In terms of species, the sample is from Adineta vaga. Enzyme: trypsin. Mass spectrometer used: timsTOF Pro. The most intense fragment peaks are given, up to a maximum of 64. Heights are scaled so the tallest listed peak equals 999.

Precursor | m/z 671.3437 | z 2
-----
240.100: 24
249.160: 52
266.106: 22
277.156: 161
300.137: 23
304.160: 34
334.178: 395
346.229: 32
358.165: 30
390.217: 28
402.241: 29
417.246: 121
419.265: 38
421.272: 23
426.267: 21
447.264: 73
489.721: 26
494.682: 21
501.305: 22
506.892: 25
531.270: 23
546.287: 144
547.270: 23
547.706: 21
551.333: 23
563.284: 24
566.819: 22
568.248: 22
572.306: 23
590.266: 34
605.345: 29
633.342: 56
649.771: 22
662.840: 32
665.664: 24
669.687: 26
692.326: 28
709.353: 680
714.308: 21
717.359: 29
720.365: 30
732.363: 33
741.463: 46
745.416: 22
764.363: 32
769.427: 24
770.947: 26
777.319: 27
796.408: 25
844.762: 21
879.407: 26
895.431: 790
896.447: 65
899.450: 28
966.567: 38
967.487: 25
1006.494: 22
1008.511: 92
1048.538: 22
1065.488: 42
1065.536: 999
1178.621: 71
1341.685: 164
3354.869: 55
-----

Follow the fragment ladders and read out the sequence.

In neutral form, the 2+ precursor at m/z 671.3437 has a mass of 1340.673 Da.

y series, C-terminal end first, starting from the mass of water plus a proton (19.018):
y2 304.160: +285.142 = a gap that could be E + R, or V + W
y3 417.246: +113.086 = L/I
y4 546.287: +129.041 = E
y5 709.353: +163.066 = Y
y6 895.431: +186.078 = W
y7 1008.511: +113.080 = L/I
y8 1065.536: +57.025 = G
y9 1178.621: +113.085 = L/I
Whole peptide (MH+) minus the last y ion: 163.06 = Y

b series, N-terminal end first, starting from the mass of a proton (1.007):
b2 277.156: +276.149 = a gap that could be L/I + Y
b3 334.178: +57.022 = G
b4 447.264: +113.086 = L/I
b5 633.342: +186.078 = W
b6 796.408: +163.066 = Y

Sequence with mass gaps: YLGLWYEL[gap 285.142]. Mass does not tell L from I, so L stands for either.

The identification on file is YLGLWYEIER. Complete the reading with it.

285.142 Da is ER, whose residues add up to 285.144.
Total: 1340.676 Da calculated, 1340.673 Da from the precursor.

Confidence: very high, 99%
Explained peaks: 249.160 a2+, 277.156 b2+, 304.160 y2+, 334.178 b3+, 417.246 y3+, 419.265 a4+, 447.264 b4+, 546.287 y4+, 605.345 a5+, 633.342 b5+, 662.840 precursor-NH3++, 692.326 y5-NH3+, 709.353 y5+, 796.408 b6+, 895.431 y6+, 1008.511 y7+, 1065.536 y8+, 1178.621 y9+, 1341.685 precursor+